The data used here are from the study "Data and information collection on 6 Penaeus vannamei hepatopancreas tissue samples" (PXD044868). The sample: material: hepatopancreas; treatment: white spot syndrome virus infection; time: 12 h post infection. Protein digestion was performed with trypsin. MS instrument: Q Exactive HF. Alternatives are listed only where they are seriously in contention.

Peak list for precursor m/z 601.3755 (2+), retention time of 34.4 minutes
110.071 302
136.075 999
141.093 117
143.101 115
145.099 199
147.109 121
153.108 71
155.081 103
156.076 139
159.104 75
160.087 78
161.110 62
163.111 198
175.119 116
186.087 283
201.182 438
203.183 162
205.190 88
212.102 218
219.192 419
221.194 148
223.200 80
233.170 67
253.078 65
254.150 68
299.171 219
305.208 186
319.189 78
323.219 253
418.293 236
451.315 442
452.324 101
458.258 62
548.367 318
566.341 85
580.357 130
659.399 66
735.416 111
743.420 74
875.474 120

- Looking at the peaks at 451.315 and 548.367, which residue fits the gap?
  Peak-to-peak difference 97.052; matches proline (P), residue mass 97.053.

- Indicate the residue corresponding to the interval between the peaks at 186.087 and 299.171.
  The difference is 113.084, which corresponds to leucine or isoleucine (L/I), residue mass 113.084.

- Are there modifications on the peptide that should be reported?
  Yep: an iTRAQ 8-plex tag on K8.

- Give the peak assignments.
  451.32 → y1 +K(+304.21)
548.37 → y2 +P
186.09 → b2 +GQ
299.17 → b3 +L
659.40 → y3-H2O

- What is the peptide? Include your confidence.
  GQLLIEPK(+304.21)
Conf.: high, 95%

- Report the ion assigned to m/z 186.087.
  m/z: 186.087 | Ion: b2 | Description: the first 2 residues (GQ), charge 1+